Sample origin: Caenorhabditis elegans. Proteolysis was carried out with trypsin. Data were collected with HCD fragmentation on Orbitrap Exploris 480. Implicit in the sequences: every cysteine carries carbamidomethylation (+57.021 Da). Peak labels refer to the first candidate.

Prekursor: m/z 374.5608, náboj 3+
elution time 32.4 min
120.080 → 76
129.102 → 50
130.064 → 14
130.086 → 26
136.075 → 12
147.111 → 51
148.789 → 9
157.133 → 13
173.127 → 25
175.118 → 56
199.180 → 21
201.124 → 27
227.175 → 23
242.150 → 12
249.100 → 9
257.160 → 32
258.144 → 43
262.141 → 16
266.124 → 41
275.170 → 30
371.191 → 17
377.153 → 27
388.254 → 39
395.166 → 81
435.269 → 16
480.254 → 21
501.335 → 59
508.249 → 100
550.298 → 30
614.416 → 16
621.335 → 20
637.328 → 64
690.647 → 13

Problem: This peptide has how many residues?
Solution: 9 residues.

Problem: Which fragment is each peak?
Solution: y1 = 147.111, y2 = 275.170, y3 = 388.254, y4 = 501.335, y5 = 614.416, b2 = 266.124, b3 = 395.166, b4 = 508.249, b5 = 621.335, y1-H2O = 129.102, y1-NH3 = 130.086, y2-H2O = 257.160, y2-NH3 = 258.144, b2-NH3 = 249.100, b3-H2O = 377.153, a4 = 480.254, LI-CO internal = 199.180, LI internal = 227.175, LQ internal = 242.150, QEL internal = 371.191

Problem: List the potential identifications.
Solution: HQELILLQK, 0.99

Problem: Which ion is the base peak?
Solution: Identity of m/z 508.249: b4 - the first 4 residues (HQEL), charge 1+.

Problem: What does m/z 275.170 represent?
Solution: The ion y2 gives the peak at m/z 275.170; it corresponds to the last 2 residues (QK), charge 1+.